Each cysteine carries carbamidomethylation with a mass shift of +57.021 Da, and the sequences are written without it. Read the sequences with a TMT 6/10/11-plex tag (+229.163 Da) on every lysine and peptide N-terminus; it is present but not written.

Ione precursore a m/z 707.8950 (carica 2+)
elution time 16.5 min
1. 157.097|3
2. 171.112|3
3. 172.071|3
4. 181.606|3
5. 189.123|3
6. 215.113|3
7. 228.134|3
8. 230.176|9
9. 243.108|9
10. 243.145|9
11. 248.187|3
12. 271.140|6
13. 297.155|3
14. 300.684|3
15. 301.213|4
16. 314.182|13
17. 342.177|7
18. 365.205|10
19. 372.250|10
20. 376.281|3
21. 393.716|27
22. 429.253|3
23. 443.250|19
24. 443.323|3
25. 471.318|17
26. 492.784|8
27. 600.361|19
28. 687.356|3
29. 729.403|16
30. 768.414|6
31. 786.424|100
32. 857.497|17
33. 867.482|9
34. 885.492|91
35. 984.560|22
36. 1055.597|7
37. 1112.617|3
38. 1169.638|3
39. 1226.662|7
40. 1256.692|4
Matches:
- AAVEEGVVAGGGVA (prob. 99%)
Mods: only the fixed ones; Formula: C58[13C]4H104N15[15N]O21; Calculated mass: 1413.7666 Da; Mass error: +6.2 ppm; Taxon: Escherichia coli; Residues the ladder does not order: V13-A14
Matched peaks: 189.12 y2 | 301.21 b1 | 372.25 b2 | 471.32 b3 | 600.36 b4 | 729.40 b5 | 786.42 b6 | 885.49 b7 | 984.56 b8 | 1055.60 b9 | 1112.62 b10 | 1169.64 b11 | 1226.66 b12 | 171.11 y2-H2O | 228.13 y3-H2O | 768.41 b6-H2O | 867.48 b7-H2O | 443.32 a3 | 857.50 a7 | 157.10 int. GV | 172.07 int. GGG | 243.11 int. AGGG | 271.14 int. GGGV

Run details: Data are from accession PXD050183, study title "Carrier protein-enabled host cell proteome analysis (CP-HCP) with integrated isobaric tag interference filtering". The specimen is from Escherichia coli. Recorded for this sample: strain: DH5-alpha; material: cell lysate digest; medium: LB broth. Protein digestion was performed with trypsin. The measurements used Orbitrap Fusion as the mass spectrometer and HCD for fragmentation.